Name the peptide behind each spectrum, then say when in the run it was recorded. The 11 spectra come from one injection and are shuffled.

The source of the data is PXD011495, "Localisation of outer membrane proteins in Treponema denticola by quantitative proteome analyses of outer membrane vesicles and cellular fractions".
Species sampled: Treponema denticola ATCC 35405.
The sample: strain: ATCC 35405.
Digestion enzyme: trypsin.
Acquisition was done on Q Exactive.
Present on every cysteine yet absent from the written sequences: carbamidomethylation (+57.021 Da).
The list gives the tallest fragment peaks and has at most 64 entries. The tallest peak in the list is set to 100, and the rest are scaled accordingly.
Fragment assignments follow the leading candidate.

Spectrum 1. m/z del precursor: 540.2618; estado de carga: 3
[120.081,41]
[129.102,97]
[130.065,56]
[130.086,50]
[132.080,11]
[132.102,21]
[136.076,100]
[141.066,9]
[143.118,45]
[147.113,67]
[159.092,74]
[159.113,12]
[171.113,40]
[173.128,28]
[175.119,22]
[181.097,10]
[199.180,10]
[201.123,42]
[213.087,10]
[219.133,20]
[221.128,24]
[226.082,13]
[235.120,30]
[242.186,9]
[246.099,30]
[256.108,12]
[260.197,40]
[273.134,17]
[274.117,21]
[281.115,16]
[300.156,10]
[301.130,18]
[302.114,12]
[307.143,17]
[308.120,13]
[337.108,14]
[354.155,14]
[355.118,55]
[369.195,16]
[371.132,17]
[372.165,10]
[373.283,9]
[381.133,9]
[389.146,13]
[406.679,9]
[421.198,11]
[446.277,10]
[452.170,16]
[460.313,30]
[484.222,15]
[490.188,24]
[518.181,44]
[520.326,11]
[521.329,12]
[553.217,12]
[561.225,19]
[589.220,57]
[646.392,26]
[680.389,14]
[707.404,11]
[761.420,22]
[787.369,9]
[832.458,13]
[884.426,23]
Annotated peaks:
- y1 +K, 147.113
- y2 +L, 260.197
- y3 +L, 373.283
- y4 +S, 460.313
- y5 +W, 646.392
- y6 +D, 761.420
- y7 +A, 832.458
- b3 +GCH, 355.118
- b4 +Y, 518.181
- b5 +A, 589.220
- y1-H2O, 129.102
- y1-NH3, 130.086
- y2-H2O, 242.186
- b3-H2O, 337.108
- a4, 490.188
- a5, 561.225
- int HYA, 372.165
- int DWS, 389.146
- Imm-Y, 136.076
- Imm-W, 159.092
Call: GCHYAPTADWSLLK
Probability: 99%
Close rivals: n/a
Elution time: 62.0 minutes

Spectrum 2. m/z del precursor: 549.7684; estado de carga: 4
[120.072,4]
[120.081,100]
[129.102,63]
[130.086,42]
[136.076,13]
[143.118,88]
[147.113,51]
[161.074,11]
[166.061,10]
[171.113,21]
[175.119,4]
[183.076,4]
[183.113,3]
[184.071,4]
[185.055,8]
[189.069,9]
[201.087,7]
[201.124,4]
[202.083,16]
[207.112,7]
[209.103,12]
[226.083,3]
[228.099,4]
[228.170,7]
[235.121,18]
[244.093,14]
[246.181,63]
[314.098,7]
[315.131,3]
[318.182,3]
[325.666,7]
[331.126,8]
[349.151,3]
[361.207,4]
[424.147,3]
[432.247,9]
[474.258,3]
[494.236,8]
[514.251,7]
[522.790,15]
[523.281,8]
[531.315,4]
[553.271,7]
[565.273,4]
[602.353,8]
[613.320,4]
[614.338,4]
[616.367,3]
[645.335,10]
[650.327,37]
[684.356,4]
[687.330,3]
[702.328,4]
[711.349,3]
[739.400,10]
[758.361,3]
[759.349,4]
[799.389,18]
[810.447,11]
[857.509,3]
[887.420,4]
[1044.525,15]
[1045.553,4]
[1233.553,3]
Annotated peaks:
- y1 +K, 147.113
- y2 +V, 246.181
- y3 +D, 361.207
- y4 +A, 432.247
- y5 +V, 531.315
- y6 +A, 602.353
- y8 +AH, 810.447
- y9^2 +H, 474.258
- y10^2 +P, 522.790
- y13^2 +GST, 645.335
- b2 +GL, 171.113
- b3 +F, 318.182
- y1-H2O, 129.102
- y1-NH3, 130.086
- y2-H2O, 228.170
- y18-H2O^2, 887.420
- a2, 143.118
- int GM-CO, 161.074
- int EA-H2O, 183.076
- int SN-H2O, 184.071
- int GM, 189.069
- int EA, 201.087
- int SN, 202.083
- int HA, 209.103
- int NE-H2O, 226.083
- int PH, 235.121
- int NE, 244.093
- int NEA, 315.131
- int SNE, 331.126
- int FSN, 349.151
- int PHAHA, 514.251
- int PHAHAV, 613.320
- Imm-F, 120.081
Call: GLFSNEAGMGSTPHAHAVADVK
Probability: 99%
Close rivals: n/a
Elution time: 50.0 minutes

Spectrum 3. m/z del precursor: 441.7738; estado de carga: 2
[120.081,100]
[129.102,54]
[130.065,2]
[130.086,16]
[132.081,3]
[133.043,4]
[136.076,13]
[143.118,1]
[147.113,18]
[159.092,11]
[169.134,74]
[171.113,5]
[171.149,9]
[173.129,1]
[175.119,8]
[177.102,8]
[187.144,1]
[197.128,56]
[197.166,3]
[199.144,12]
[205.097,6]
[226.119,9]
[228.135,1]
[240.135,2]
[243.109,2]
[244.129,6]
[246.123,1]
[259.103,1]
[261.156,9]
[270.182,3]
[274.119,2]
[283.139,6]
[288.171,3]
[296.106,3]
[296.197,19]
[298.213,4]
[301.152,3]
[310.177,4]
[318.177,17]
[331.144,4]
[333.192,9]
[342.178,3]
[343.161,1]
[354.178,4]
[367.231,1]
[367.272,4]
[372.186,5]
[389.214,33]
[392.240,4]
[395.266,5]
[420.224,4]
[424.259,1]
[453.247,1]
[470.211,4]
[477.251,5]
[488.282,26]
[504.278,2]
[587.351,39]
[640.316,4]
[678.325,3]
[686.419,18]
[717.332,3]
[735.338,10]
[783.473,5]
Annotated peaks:
- y1 +K, 147.113
- y2 +N, 261.156
- y3 +G, 318.177
- y4 +A, 389.214
- y5 +V, 488.282
- y6 +V, 587.351
- y7 +V, 686.419
- y8 +P, 783.473
- y8^2, 392.240
- b2 +VP, 197.128
- b3 +V, 296.197
- b4 +V, 395.266
- y1-H2O, 129.102
- y1-NH3, 130.086
- y2-NH3, 244.129
- y3-NH3, 301.152
- y4-NH3, 372.186
- a2, 169.134
- a4, 367.272
- int VA-CO, 143.118
- int VA, 171.113
- int VV-CO, 171.149
- int VV, 199.144
- int VAG, 228.135
- int AGN, 243.109
- int VVA, 270.182
- int VVV, 298.213
- int VAGN, 342.178
Call: VPVVVAGNK
Probability: 99%
Close rivals: n/a
Elution time: 32.4 minutes

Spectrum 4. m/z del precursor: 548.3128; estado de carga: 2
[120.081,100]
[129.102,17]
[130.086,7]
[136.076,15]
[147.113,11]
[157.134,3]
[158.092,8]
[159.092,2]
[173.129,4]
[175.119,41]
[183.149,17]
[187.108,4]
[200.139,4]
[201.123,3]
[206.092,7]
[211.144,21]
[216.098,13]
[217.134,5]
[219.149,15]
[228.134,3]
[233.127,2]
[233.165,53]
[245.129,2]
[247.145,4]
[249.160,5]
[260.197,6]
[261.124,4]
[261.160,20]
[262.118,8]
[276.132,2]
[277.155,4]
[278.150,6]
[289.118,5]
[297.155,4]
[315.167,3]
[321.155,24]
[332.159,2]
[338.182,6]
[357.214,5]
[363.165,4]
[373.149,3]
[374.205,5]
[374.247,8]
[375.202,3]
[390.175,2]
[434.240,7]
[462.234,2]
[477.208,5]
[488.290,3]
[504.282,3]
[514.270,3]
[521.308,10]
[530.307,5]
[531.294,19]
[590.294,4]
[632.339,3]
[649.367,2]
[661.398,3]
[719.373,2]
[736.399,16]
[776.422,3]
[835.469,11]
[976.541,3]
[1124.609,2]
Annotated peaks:
- y1 +K, 147.113
- y2 +L, 260.197
- y4 +FN, 521.308
- y5 +Q, 649.367
- y6 +S, 736.399
- y7 +V, 835.469
- b2 +LF, 261.160
- y1-H2O, 129.102
- y1-NH3, 130.086
- y3-NH3, 357.214
- y4-NH3, 504.282
- y5-NH3, 632.339
- y6-NH3, 719.373
- a2, 233.165
- int VS, 187.108
- int NL-CO, 200.139
- int SQ, 216.098
- int FV-CO, 219.149
- int NL, 228.134
- int FV, 247.145
- int FN, 262.118
- int QF, 276.132
- int VSQ-H2O, 297.155
- int VSQ, 315.167
- int SQF, 363.165
- int FNL, 375.202
- int QFN, 390.175
- int FVSQ, 462.234
- int SQFN, 477.208
- Imm-F, 120.081
Call: LFVSQFNLK
Probability: 99%
Close rivals: n/a
Elution time: 68.9 minutes

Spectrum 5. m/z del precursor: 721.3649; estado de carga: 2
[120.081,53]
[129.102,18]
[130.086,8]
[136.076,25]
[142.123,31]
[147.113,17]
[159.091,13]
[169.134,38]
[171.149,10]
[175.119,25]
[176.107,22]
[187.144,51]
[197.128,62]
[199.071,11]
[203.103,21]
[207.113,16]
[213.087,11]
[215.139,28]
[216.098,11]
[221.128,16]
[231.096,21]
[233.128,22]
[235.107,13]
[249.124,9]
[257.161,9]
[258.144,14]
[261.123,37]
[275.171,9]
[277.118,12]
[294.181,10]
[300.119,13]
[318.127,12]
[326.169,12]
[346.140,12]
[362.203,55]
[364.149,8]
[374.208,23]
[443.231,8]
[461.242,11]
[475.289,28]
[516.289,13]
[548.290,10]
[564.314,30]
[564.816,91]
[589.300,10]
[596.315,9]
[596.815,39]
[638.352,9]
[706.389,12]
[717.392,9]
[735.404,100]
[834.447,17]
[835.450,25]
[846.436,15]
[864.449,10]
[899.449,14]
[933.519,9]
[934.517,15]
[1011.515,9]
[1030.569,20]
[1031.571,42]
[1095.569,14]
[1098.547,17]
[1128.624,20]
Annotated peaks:
- y1 +K, 147.113
- y2 +Q, 275.171
- y3 +S, 362.203
- y4 +L, 475.289
- y5 +Y, 638.352
- y6 +P, 735.404
- y7 +E, 864.449
- y8 +F, 1011.515
- y9 +S, 1098.547
- b2 +IT, 215.139
- y1-H2O, 129.102
- y1-NH3, 130.086
- y2-H2O, 257.161
- y2-NH3, 258.144
- y6-H2O, 717.392
- y7-H2O, 846.436
- b2-H2O, 197.128
- b3-H2O, 326.169
- a2, 187.144
- int TES-H2O, 300.119
- int TES, 318.127
- int ESF-H2O, 346.140
- int ESF, 364.149
- int PYL, 374.208
- int PYLS, 461.242
- int PYLSQ, 589.300
- Imm-F, 120.081
- Imm-Y, 136.076
Call: ITESFEPYLSQK
Probability: 99%
Close rivals: n/a
Elution time: 59.9 minutes

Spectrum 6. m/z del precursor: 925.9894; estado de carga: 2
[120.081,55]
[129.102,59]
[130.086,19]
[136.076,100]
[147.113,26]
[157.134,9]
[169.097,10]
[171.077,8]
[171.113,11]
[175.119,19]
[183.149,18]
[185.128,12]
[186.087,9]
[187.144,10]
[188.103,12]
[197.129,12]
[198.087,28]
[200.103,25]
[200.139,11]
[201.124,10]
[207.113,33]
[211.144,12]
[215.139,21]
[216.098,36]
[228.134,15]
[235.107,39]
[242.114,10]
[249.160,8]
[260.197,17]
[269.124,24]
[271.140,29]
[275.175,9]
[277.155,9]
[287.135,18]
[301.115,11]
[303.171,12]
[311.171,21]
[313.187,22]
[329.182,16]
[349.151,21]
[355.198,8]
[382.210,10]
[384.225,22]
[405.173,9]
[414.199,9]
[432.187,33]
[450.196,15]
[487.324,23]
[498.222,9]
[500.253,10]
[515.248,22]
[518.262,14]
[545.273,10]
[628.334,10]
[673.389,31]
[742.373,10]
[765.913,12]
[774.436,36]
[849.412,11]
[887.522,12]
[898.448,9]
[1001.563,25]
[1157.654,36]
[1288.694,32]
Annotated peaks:
- y1 +K, 147.113
- y2 +L, 260.197
- y4 +NL, 487.324
- y6 +GE, 673.389
- y7 +T, 774.436
- y8 +I, 887.522
- y9 +N, 1001.563
- y11 +GV, 1157.654
- y12 +M, 1288.694
- b2 +YA, 235.107
- b3 +N, 349.151
- b4 +T, 450.196
- y1-H2O, 129.102
- y1-NH3, 130.086
- b4-H2O, 432.187
- b5-H2O, 545.273
- a2, 207.113
- int AN, 186.087
- int TL-CO, 187.144
- int NT-CO, 188.103
- int TL-H2O, 197.129
- int NT-H2O, 198.087
- int NI-CO, 200.139
- int TL, 215.139
- int NT, 216.098
- int NI, 228.134
- int ANT-H2O, 269.124
- int GVN, 271.140
- int ANT, 287.135
- int GEN, 301.115
- int NTL-H2O, 311.171
- int NTL, 329.182
- int GVNI, 384.225
- int GENL, 414.199
- Imm-Y, 136.076
Call: YANTLMGVNITGENLLK
Probability: 99%
Close rivals: n/a
Elution time: 76.8 minutes

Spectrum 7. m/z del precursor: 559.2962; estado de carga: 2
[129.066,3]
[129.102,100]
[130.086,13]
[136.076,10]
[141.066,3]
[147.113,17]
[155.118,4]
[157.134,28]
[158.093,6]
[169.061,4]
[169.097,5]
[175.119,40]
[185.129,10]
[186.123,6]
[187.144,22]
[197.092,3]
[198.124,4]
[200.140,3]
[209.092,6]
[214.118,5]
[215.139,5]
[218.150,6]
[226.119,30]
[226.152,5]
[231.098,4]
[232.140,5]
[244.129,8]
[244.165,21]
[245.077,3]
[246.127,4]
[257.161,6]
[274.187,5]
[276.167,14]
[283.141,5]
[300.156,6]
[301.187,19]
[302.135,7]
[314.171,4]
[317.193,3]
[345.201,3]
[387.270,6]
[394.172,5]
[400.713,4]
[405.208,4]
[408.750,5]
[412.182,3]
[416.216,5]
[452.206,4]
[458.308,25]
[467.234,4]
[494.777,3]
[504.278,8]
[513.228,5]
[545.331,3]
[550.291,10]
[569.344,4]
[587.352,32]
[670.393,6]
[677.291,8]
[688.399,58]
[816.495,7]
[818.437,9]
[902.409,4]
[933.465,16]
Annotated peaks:
- y1 +R, 175.119
- y2 +V, 274.187
- y3 +L, 387.270
- y4 +A, 458.308
- y5 +E, 587.352
- y6 +T, 688.399
- y7 +K, 816.495
- y7^2, 408.750
- y9^2 +GD, 494.777
- y1-NH3, 158.093
- y2-NH3, 257.161
- y5-H2O, 569.344
- y6-H2O, 670.393
- b2-H2O, 169.061
- b4-H2O, 412.182
- b5-H2O, 513.228
- precursor-H2O^2, 550.291
- int TEA, 302.135
- int EAL, 314.171
Call: EGDKTEALVR
Probability: 99%
Close rivals: n/a
Elution time: 26.1 minutes

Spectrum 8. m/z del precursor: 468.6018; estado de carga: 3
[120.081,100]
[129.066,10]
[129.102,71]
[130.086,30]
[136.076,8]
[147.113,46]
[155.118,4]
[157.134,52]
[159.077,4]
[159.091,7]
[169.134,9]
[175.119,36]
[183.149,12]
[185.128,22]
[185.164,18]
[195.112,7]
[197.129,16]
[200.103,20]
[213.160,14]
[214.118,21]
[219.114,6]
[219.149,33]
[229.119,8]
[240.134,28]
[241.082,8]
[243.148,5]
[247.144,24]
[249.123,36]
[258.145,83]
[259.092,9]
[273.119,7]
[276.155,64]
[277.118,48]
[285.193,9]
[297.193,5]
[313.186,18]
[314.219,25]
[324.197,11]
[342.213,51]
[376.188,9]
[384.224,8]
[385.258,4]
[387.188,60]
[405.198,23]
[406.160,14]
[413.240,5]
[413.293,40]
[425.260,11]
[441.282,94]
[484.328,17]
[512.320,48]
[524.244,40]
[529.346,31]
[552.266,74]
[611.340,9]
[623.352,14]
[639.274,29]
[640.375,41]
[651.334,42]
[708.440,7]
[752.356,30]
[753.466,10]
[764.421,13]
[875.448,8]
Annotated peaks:
- y1 +K, 147.113
- y2 +E, 276.155
- y3 +E, 405.198
- y4 +F, 552.266
- y5 +V, 651.334
- y6 +L, 764.421
- b3 +KGG, 243.148
- b4 +V, 342.213
- b5 +V, 441.282
- b6 +A, 512.320
- b7 +Q, 640.375
- b8 +L, 753.466
- y1-H2O, 129.102
- y1-NH3, 130.086
- y2-H2O, 258.145
- y3-H2O, 387.188
- y7-NH3, 875.448
- b7-NH3, 623.352
- a4, 314.219
- a6, 484.328
- int LV-CO, 185.164
- int AQ, 200.103
- int LV, 213.160
- int GGV, 214.118
- int VF-CO, 219.149
- int EE-H2O, 241.082
- int VF, 247.144
- int FE-CO, 249.123
- int EE, 259.092
- int FE, 277.118
- int AQL, 313.186
- int VFE, 376.188
- int FEE, 406.160
- Imm-F, 120.081
Call: KGGVVAQLVFEEK
Probability: 99%
Close rivals: n/a
Elution time: 59.4 minutes

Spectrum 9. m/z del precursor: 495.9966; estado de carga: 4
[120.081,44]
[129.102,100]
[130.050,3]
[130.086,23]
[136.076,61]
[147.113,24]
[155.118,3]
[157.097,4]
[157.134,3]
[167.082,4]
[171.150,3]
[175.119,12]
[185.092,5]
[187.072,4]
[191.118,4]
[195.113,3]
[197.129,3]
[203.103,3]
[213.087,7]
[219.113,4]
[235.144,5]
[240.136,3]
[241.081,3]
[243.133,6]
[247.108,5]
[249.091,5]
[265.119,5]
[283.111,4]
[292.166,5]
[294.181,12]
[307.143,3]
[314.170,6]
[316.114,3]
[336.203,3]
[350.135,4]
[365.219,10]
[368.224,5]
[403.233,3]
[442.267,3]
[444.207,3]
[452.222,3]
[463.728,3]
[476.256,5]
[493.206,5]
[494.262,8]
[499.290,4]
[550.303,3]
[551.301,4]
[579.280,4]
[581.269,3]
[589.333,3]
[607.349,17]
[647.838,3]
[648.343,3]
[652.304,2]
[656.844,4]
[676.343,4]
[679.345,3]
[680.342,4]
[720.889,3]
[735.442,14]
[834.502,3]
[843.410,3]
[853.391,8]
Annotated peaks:
- y1 +K, 147.113
- y2 +F, 294.181
- y3 +A, 365.219
- y4 +E, 494.262
- y5 +L, 607.349
- y6 +K, 735.442
- y6^2, 368.224
- y7 +V, 834.502
- y8^2 +Y, 499.290
- y11^2 +EGE, 656.844
- y12^2 +K, 720.889
- b2 +M(+15.99)T, 249.091
- y1-H2O, 129.102
- y1-NH3, 130.086
- y4-H2O, 476.256
- y5-H2O, 589.333
- y11-H2O^2, 647.838
- b2-CH4SO, 185.092
- a3, 350.135
- int EG, 187.072
- int AF-CO, 191.118
- int AF, 219.113
- int LE, 243.133
- int YK, 292.166
- int LEA, 314.170
- int EGE, 316.114
- int KLEA, 442.267
- int KEGE, 444.207
- Imm-F, 120.081
- Imm-Y, 136.076
- y11-H2O^2+i, 648.343
Call: M(+15.99)TEYKEGEYVKLEAFK
Probability: 99%
Close rivals: n/a
Elution time: 51.1 minutes

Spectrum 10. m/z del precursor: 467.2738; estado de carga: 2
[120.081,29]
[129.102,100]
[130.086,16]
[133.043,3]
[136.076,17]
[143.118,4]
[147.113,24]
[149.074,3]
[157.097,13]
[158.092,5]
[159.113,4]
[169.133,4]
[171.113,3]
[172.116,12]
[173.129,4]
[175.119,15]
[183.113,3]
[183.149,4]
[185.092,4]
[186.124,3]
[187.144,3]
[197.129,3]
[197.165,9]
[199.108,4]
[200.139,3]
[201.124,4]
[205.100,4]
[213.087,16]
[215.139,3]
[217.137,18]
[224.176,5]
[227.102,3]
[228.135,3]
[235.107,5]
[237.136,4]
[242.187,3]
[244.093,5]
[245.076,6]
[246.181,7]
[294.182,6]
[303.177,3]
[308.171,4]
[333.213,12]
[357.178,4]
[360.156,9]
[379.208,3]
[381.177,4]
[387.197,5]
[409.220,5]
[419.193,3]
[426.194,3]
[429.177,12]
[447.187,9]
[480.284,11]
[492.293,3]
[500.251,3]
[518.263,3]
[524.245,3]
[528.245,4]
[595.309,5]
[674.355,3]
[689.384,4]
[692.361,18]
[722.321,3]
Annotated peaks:
- y1 +K, 147.113
- y2 +V, 246.181
- y3 +S, 333.213
- y4 +F, 480.284
- y5 +D, 595.309
- y6 +P, 692.361
- b2 +KL, 242.187
- y1-H2O, 129.102
- y1-NH3, 130.086
- y6-H2O, 674.355
- b2-H2O, 224.176
- int PDF, 360.156
- int PDFS, 447.187
- Imm-F, 120.081
Call: KLPDFSVK
Probability: 99%
Close rivals: n/a
Elution time: 45.9 minutes

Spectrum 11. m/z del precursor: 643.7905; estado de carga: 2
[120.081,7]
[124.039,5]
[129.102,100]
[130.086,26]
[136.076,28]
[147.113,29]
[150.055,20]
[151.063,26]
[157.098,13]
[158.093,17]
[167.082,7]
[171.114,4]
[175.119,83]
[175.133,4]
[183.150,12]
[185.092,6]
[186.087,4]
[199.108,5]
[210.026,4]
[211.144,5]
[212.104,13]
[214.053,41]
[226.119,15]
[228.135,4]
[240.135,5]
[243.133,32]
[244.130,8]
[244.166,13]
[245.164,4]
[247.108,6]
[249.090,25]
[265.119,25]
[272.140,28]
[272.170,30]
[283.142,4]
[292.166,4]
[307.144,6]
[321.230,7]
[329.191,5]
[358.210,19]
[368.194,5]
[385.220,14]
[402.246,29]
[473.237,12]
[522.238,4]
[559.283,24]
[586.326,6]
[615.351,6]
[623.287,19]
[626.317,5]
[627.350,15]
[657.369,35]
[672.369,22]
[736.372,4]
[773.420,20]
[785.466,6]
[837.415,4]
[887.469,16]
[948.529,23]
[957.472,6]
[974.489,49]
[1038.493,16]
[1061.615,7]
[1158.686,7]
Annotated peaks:
- y1 +R, 175.119
- y4 +EAM(+15.99), 522.238
- y5 +T, 623.287
- y6 +L, 736.372
- y7 +T, 837.415
- y9 +SN, 1038.493
- b2 +TM(+15.99), 249.090
- y1-NH3, 158.093
- y5-CH4SO, 559.283
- y6-CH4SO, 672.369
- y7-CH4SO, 773.420
- y9-CH4SO, 974.489
- b2-CH4SO, 185.092
Call: TM(+15.99)SNTLTEAM(+15.99)R
Probability: 99%
Close rivals: n/a
Elution time: 26.1 minutes